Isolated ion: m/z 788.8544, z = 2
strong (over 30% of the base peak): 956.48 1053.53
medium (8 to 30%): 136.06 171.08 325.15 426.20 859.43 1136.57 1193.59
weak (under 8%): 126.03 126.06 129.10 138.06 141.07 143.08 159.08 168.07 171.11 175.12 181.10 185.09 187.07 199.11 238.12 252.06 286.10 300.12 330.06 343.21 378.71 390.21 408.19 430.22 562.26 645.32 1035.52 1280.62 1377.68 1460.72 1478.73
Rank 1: TPSGT(+79.97)PPPSGSSTPAR
Certainty: good
Other possibilities: TPS(+79.97)GTPPPSGSSTPAR (speculative)
Positional isomers that this scan does not fully resolve.
Modified residues: phosphorylation on T5
Formula: C62H102N19O27P
Monoisotopic mass: 1575.6930 Da
Error: +0.8 ppm
Share of listed intensity explained: 69%
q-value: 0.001
Measured neutral mass: 1575.694 Da
Fragment matches, taking the likeliest candidate:
ion	m/z
y11+	1053.53
y10+	956.48
b5-H3PO4+	426.20
y9+	859.43
b4-H2O+	325.15
y12-H3PO4+	1136.57
y13-H3PO4+	1193.59
a2+	171.11
y15-H3PO4+	1377.68
y14-H3PO4+	1280.62
b2+	199.11
y11-H2O+	1035.52
y1+	175.12
b2-H2O+	181.10
y3+	343.21
y9++	430.22
PS internal	185.09

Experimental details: The sample was sourced from Exaiptasia diaphana. Sample conditions: material: whole anemones; extract: TiO2 phosphopeptide enrichment after high pH fractionation. The protein sample was treated with trypsin for digestion. Note that fragments of known charge are reported as if singly charged.